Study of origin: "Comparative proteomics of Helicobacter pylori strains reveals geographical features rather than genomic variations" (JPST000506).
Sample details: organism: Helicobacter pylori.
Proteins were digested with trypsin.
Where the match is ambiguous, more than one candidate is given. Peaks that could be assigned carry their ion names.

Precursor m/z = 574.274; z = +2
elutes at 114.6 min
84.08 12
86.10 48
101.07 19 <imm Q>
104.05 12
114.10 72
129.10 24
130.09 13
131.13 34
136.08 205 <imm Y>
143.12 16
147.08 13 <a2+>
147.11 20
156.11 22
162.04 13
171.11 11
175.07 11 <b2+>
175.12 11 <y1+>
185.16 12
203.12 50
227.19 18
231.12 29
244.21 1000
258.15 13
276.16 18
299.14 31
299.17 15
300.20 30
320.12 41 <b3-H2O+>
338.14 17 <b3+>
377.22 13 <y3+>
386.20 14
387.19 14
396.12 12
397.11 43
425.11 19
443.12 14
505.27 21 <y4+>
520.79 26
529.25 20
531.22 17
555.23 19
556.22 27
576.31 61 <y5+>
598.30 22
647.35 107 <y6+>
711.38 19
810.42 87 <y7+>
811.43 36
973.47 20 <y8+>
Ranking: {"SSYYAAQTTR": "99%"}
Modified residues: none
Intensity explained: 26%
Bonds covered: 7 of 9
Protein: tRNA hydroxylation protein P (trhP, P56113)
Protein positions: 259-268
Organism: Helicobacter pylori
Stretches of unproven order: none